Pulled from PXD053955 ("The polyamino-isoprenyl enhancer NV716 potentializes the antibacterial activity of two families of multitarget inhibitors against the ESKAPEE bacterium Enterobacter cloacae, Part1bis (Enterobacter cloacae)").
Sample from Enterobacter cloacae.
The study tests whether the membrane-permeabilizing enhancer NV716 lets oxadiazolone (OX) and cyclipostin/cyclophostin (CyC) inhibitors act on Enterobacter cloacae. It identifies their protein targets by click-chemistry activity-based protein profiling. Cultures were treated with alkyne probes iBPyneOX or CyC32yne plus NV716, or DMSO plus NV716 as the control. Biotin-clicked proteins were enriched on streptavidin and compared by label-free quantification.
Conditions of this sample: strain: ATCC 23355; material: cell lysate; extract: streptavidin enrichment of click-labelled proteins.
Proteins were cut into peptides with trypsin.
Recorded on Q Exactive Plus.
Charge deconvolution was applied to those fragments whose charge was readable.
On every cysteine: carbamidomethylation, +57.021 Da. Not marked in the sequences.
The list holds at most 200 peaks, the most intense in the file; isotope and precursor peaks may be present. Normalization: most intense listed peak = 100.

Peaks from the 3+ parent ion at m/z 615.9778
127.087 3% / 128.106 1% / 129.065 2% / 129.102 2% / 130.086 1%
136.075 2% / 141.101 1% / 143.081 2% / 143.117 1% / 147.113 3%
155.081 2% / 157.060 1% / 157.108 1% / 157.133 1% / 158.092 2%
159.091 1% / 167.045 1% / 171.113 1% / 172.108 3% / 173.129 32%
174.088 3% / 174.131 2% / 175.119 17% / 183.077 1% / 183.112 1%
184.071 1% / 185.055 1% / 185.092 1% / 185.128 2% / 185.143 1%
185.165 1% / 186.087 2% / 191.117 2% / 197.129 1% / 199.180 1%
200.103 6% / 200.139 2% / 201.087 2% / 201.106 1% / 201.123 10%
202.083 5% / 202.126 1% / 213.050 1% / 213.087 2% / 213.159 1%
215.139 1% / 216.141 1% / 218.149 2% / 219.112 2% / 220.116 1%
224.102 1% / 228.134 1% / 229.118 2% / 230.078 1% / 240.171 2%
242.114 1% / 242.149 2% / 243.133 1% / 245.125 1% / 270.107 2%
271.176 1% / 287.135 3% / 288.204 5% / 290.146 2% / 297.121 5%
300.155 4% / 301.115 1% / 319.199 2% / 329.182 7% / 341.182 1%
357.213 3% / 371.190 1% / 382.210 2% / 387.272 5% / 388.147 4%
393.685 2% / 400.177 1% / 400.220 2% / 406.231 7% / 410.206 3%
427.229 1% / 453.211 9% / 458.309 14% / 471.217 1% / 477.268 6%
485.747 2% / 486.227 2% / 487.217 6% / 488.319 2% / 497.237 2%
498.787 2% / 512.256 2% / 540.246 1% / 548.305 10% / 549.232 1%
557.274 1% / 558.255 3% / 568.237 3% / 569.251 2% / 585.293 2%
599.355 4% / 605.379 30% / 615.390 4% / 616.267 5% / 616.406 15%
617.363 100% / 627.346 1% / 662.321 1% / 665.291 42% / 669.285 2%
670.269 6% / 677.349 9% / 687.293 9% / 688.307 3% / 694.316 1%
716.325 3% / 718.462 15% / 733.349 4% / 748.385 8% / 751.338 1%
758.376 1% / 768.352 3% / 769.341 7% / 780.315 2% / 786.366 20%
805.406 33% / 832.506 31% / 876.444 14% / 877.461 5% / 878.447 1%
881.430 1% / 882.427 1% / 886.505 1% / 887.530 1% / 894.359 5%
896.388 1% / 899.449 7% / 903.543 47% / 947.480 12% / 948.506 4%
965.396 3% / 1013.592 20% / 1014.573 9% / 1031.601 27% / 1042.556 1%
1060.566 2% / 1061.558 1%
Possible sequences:
1) NSDAVAEVIAAGAEAASTAK (99%)
Modifications: none; Matched intensity: 28%; Backbone bonds with an ion: 17 of 19; From protein: 2-hydroxy-3-oxopropionate reductase (garR, A0A7H8UDX8); Location: 34-53
Fragment matches: [(129.10, "y1-H2O"), (130.09, "y1-NH3"), (147.11, "y1"), (174.09, "a2"), (184.07, "b2-H2O"), (185.06, "b2-NH3"), (200.10, "internal-AAG"), (200.14, "y2-H2O"), (201.11, "internal-AAG isotope"), (201.12, "y2-NH3"), (202.08, "b2"), (202.13, "y2-NH3 isotope"), (218.15, "y2"), (242.15, "internal-AVA"), (300.16, "internal-VAE"), (319.20, "y3"), (371.19, "internal-AVAE"), (388.15, "b4"), (406.23, "y4"), (477.27, "y5"), (487.22, "b5"), (540.25, "b6-H2O"), (548.31, "y6"), (558.26, "b6"), (669.29, "b7-H2O"), (670.27, "b7-NH3"), (677.35, "y7"), (687.29, "b7"), (688.31, "b7 isotope"), (748.39, "y8"), (758.38, "a8"), (768.35, "b8-H2O"), (769.34, "b8-NH3"), (786.37, "b8"), (805.41, "y9"), (876.44, "y10"), (877.46, "y10 isotope"), (881.43, "b9-H2O"), (882.43, "b9-NH3"), (899.45, "b9"), (947.48, "y11"), (1042.56, "y12-H2O"), (1060.57, "y12"), (1061.56, "y12 isotope")]